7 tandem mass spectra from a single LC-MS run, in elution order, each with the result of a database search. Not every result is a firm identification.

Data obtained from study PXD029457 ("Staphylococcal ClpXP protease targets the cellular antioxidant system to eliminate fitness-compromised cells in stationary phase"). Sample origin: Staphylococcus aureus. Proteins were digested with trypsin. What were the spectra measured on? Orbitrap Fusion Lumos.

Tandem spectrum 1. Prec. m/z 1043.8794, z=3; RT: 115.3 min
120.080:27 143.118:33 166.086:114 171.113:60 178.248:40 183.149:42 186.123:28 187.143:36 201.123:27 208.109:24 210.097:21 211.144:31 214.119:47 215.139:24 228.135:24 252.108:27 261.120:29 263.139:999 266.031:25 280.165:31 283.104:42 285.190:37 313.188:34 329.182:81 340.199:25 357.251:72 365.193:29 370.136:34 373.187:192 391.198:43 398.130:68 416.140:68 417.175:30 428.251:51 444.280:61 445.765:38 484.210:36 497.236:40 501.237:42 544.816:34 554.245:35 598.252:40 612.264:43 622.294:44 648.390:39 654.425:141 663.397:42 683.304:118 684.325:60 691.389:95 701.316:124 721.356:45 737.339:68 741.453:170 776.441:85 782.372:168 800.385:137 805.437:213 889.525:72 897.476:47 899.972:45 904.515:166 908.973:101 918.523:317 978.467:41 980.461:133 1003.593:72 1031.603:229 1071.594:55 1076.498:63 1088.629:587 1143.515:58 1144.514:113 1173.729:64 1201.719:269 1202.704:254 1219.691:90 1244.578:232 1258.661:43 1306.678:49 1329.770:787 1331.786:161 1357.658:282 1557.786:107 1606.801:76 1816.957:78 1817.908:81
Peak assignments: 187.143 is a2, 215.139 is b2, 329.182 is b3, 357.251 is y3, 428.251 is b4, 444.280 is y4, 654.425 is y6, 741.453 is y7, 897.476 is b9-H2O, 899.972 is y17-H2O++, 904.515 is y8, 908.973 is y17++, 1003.593 is y9, 1306.678 is y12, 1606.801 is y15, 1816.957 is y17
Suggested sequence: TINVVDTTAPTVTPIGDQSSEVYSPISPIK
How sure: 0.90

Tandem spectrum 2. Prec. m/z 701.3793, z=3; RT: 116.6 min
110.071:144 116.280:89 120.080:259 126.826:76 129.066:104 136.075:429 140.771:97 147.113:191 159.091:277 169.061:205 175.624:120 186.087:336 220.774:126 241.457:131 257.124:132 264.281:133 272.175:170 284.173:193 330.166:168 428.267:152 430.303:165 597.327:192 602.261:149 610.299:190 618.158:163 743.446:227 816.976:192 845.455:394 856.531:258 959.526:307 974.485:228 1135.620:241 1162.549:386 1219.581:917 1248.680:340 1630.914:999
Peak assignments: 147.113 is y1, 169.061 is b2-NH3, 186.087 is b2, 257.124 is b3, 430.303 is y4, 743.446 is y8, 856.531 is y9, 1135.620 is y11, 1248.680 is y12, 1630.914 is y16
Suggested sequence: GQATNPTALIEQINAGAIGLK with a sodium ion in place of a proton (+21.982 Da); the site is not settled
How sure: 0.40

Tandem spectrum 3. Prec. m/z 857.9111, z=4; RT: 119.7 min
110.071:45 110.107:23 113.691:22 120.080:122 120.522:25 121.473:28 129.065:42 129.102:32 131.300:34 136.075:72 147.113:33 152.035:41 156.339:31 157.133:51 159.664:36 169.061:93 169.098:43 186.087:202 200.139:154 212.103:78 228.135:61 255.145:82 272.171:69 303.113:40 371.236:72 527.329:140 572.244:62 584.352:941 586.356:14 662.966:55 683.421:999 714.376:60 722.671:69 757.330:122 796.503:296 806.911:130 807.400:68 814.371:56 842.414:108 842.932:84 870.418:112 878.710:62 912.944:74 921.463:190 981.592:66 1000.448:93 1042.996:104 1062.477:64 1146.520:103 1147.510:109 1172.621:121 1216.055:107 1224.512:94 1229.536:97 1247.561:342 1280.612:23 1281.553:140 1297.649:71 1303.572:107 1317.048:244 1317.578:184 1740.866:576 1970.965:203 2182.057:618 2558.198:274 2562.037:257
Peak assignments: 110.071 is immonium H, 120.080 is immonium F, 129.065 is int. GA, 136.075 is immonium Y, 169.061 is b2-NH3, 186.087 is b2, 212.103 is int. PN, 255.145 is y2-NH3, 272.171 is y2, 371.236 is y3, 527.329 is y5, 584.352 is y6, 683.421 is y7, 757.330 is b7, 796.503 is y8, 806.911 is y15++, 842.414 is y16++, 870.418 is b8, 912.944 is y18-NH3++, 921.463 is y18++, 981.592 is y10, 1042.996 is y20++, 1146.520 is b10, 1224.512 is b22++, 1229.536 is b11-H2O, 1247.561 is b11, 1281.553 is b23++, 1317.048 is b24++, 1740.866 is y17, 1970.965 is y19, 2182.057 is y21, 2562.037 is b23
Suggested sequence: GQYGDVHIEFTPNETGAGFEFENAIVGGVVPR with a sodium ion in place of a proton (+21.982 Da) (unlocalised)
How sure: 0.90

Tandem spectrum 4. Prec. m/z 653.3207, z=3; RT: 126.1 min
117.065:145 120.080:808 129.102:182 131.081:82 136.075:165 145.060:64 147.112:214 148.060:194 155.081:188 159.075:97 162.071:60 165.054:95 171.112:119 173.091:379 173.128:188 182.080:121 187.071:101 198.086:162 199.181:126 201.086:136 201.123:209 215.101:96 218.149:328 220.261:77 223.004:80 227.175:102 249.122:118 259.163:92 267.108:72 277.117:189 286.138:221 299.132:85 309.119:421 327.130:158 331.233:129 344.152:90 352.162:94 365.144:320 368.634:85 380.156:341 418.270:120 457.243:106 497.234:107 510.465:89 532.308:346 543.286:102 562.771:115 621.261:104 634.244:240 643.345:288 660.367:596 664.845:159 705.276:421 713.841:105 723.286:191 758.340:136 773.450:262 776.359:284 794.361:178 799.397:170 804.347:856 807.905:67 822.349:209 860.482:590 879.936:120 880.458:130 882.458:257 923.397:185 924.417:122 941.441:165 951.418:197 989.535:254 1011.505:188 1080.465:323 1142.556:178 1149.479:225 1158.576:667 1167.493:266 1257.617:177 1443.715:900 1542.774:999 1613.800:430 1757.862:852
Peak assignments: 117.065 is int. GS-CO, 120.080 is immonium F, 129.102 is y1-H2O, 131.081 is int. SA-CO, 145.060 is int. GS, 147.112 is y1, 159.075 is int. SA, 171.112 is int. AV, 173.091 is a2, 187.071 is int. DA, 201.086 is b2, 201.123 is y2-NH3, 215.101 is int. VD, 218.149 is y2, 286.138 is int. AVD, 327.130 is b4-H2O, 331.233 is y3, 418.270 is y4, 497.234 is b6-H2O, 532.308 is y5, 643.345 is y6-NH3, 660.367 is y6, 664.845 is y12++, 713.841 is y13-NH3++, 773.450 is y7, 860.482 is y8, 1011.505 is y9, 1080.465 is b11-H2O, 1158.576 is y10, 1167.493 is b12-H2O, 1443.715 is y13, 1542.774 is y14, 1613.800 is y15, 1757.862 is y17
Suggested sequence: EAGSAVDAVFESIQNSLAK + a sodium ion in place of a proton (+21.982 Da) (site open)
How sure: 0.90

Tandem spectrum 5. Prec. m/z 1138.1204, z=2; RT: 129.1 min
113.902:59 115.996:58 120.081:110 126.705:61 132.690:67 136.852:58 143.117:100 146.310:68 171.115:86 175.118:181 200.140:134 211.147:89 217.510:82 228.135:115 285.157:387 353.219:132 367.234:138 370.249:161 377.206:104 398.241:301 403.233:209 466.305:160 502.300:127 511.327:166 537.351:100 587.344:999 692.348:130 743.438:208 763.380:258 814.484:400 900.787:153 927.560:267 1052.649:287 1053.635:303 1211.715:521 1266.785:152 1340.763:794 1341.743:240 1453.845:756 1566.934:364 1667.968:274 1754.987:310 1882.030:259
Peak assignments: 120.081 is immonium F, 143.117 is immonium K(ac), 175.118 is y1, 285.157 is int. NK(ac), 398.241 is int. NK(ac)L, 403.233 is y3, 502.300 is y4, 743.438 is y6, 814.484 is y7, 927.560 is y8, 1211.715 is y10, 1340.763 is y11, 1453.845 is y12, 1566.934 is y13, 1667.968 is y14, 1754.987 is y15
Suggested sequence: GTSFGASTLLENK(ac)LAQLVIDR
How sure: 0.90

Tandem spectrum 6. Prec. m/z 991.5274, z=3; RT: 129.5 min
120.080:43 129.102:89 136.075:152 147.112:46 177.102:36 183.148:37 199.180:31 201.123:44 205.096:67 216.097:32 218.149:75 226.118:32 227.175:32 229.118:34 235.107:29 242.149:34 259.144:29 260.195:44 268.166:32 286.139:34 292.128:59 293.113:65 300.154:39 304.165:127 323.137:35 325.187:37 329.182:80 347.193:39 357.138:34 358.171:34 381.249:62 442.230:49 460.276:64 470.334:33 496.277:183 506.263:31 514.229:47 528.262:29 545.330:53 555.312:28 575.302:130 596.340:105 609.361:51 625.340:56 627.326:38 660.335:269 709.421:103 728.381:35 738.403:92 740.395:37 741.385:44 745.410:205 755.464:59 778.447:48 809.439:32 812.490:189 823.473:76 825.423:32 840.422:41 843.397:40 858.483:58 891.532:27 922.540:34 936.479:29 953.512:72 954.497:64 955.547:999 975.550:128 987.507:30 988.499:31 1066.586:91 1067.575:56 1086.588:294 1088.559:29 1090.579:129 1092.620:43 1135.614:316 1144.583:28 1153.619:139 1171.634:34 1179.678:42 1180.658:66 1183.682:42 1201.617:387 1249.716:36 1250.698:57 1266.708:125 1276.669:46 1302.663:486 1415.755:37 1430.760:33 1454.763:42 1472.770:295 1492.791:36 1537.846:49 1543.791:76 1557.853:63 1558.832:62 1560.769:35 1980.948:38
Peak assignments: 129.102 is y1-H2O, 136.075 is immonium Y, 147.112 is y1, 199.180 is int. LI-CO, 201.123 is y2-NH3, 216.097 is int. TN, 218.149 is y2, 227.175 is int. LI, 229.118 is int. DI, 235.107 is int. YA, 242.149 is int. AGL, 268.166 is int. PGI, 286.139 is int. K(ac)D, 292.128 is int. YAG, 304.165 is b6-H2O++, 329.182 is y3-H2O, 347.193 is y3, 358.171 is b3, 381.249 is int. PIK(ac), 460.276 is y4, 496.277 is int. PIK(ac)D, 575.302 is y5, 596.340 is int. PGITNL, 609.361 is int. PIK(ac)DI, 625.340 is b6, 728.381 is y6-NH3, 738.403 is int. PIK(ac)DIE, 745.410 is y6, 840.422 is b8, 858.483 is y7, 936.479 is b9-NH3, 953.512 is b9, 955.547 is y8, 1066.586 is b10, 1086.588 is y9, 1135.614 is b11-H2O, 1153.619 is b11, 1201.617 is y10, 1266.708 is b12, 1302.663 is y11, 1415.755 is y12, 1454.763 is y13-H2O, 1472.770 is y13, 1543.791 is y14, 1557.853 is b15
Suggested sequence: DNKPGITNLISIYAGLTDMPIK(ac)DIEAK
How sure: 0.90

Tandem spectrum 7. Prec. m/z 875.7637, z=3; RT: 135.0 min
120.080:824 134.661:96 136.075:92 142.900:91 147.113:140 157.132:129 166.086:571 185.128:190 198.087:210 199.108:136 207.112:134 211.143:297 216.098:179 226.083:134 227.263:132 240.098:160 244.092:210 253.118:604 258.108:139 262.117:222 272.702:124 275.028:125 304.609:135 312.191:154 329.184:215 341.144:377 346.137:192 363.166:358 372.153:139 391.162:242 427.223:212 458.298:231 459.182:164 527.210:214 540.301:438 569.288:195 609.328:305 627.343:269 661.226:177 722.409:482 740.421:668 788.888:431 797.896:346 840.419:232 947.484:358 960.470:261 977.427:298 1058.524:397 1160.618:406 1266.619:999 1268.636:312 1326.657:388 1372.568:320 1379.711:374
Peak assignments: 120.080 is immonium F, 166.086 is y1, 211.143 is b2, 253.118 is y2, 312.191 is int. PLT, 329.184 is int. LNT, 341.144 is int. PQD, 363.166 is y3-H2O, 372.153 is int. NEQ, 391.162 is int. FNE, 459.182 is int. NEQS, 527.210 is int. PQDGE, 540.301 is b5, 722.409 is b7-H2O, 740.421 is b7, 1266.619 is b12, 1379.711 is b13
Suggested sequence: IPLTDLSPQDGELNTFIFNEQSF
How sure: 0.90